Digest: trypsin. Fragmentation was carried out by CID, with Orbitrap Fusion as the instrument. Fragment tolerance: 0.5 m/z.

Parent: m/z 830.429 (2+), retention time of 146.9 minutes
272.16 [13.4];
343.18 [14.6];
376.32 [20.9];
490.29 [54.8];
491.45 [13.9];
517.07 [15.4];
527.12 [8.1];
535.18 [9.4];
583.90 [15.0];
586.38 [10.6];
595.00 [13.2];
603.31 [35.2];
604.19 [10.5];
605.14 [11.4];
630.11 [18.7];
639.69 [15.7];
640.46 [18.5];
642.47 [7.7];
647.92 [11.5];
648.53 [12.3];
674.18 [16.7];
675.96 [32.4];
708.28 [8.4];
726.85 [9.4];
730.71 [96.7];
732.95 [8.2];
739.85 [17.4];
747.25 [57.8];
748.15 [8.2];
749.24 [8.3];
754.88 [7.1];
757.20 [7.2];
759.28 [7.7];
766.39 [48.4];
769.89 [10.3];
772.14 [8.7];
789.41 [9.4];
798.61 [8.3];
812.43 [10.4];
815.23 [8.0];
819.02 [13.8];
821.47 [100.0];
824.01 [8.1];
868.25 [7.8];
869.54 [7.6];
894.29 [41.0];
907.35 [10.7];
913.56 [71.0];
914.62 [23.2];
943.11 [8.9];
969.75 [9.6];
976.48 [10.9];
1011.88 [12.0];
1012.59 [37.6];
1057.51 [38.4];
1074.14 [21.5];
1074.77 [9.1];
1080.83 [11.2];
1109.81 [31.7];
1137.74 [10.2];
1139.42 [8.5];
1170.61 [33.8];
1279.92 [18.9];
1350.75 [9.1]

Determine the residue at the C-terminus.
K, that is, lysine.

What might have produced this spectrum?
#1 [+42.0106]-M[+15.9949]EDTLVFYLNK[+229.1629]: 0.99

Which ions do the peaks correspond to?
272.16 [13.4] [none];
343.18 [14.6] [none];
376.32 [20.9] [y_1];
490.29 [54.8] [y_2];
491.45 [13.9] [y_2 iso1];
517.07 [15.4] [b_4-18];
527.12 [8.1] [none];
535.18 [9.4] [b_4];
583.90 [15.0] [none];
586.38 [10.6] [y_3-17];
595.00 [13.2] [none];
603.31 [35.2] [y_3];
604.19 [10.5] [y_3 iso1];
605.14 [11.4] [none];
630.11 [18.7] [b_5-18];
639.69 [15.7] [none];
640.46 [18.5] [none];
642.47 [7.7] [none];
647.92 [11.5] [none];
648.53 [12.3] [none];
674.18 [16.7] [none];
675.96 [32.4] [none];
708.28 [8.4] [none];
726.85 [9.4] [none];
730.71 [96.7] [none];
732.95 [8.2] [none];
739.85 [17.4] [none];
747.25 [57.8] [b_6];
748.15 [8.2] [b_6 iso1];
749.24 [8.3] [none];
754.88 [7.1] [none];
757.20 [7.2] [none];
759.28 [7.7] [none];
766.39 [48.4] [y_4];
769.89 [10.3] [none];
772.14 [8.7] [none];
789.41 [9.4] [none];
798.61 [8.3] [none];
812.43 [10.4] [none];
815.23 [8.0] [none];
819.02 [13.8] [none];
821.47 [100.0] [parent-18(2+)];
824.01 [8.1] [none];
868.25 [7.8] [none];
869.54 [7.6] [none];
894.29 [41.0] [b_7];
907.35 [10.7] [none];
913.56 [71.0] [y_5];
914.62 [23.2] [y_5 iso1];
943.11 [8.9] [none];
969.75 [9.6] [none];
976.48 [10.9] [none];
1011.88 [12.0] [none];
1012.59 [37.6] [y_6];
1057.51 [38.4] [b_8];
1074.14 [21.5] [none];
1074.77 [9.1] [none];
1080.83 [11.2] [none];
1109.81 [31.7] [none];
1137.74 [10.2] [none];
1139.42 [8.5] [none];
1170.61 [33.8] [b_9];
1279.92 [18.9] [none];
1350.75 [9.1] [none]

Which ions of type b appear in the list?
b4, b6, b7, b8 and b9.

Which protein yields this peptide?
Xanthine dehydrogenase (PAPYR_3035, A0ABQ8USU5), residues 1 to 11.

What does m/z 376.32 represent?
m/z 376.32 = y_1; the last residue (K), charge 1+.